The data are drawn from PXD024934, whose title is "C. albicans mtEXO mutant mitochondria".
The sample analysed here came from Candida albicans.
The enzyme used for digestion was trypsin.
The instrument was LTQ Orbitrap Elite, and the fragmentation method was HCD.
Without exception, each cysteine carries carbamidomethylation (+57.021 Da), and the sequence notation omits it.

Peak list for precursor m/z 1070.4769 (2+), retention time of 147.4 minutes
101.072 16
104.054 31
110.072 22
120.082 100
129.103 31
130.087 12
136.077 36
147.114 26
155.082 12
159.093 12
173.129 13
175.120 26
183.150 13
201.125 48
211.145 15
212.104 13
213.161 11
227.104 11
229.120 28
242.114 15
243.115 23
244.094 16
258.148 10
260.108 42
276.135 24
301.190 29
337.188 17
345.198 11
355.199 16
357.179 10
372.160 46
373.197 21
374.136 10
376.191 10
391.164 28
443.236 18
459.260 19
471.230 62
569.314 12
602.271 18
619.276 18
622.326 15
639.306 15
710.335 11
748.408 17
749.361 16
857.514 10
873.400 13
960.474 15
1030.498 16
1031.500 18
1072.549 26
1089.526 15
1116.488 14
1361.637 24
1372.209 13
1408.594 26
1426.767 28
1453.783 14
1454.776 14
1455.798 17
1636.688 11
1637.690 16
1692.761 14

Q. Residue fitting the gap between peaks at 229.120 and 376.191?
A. Here the gap is 147.071, a match for phenylalanine (F) with its residue mass of 147.068.

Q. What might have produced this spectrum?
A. DIFQDIYENEYASEFEK
Match probability: 0.99
Not ruled out: nothing close

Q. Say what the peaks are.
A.
120.082 imm F
201.125 a2
136.077 imm Y
129.103 y1-H2O
229.120 b2
391.164 int FQD
1408.594 y11
147.114 y1
619.276 b5
101.072 imm Q
1637.690 y13 isotope
639.306 y5
1116.488 y9
873.400 y7
130.087 y1-NH3
710.335 y6
1636.688 y13
376.191 b3
357.179 int QDI
258.148 y2-H2O

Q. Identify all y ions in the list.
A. y1, y5, y6, y7, y9, y11 and y13.

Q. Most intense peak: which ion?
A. m/z 120.082 is assigned as imm F, that is, the immonium ion of phenylalanine.

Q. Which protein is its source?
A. Isocitrate dehydrogenase [NADP] (IDP1, A0A1D8PHH7), residues 253 to 269.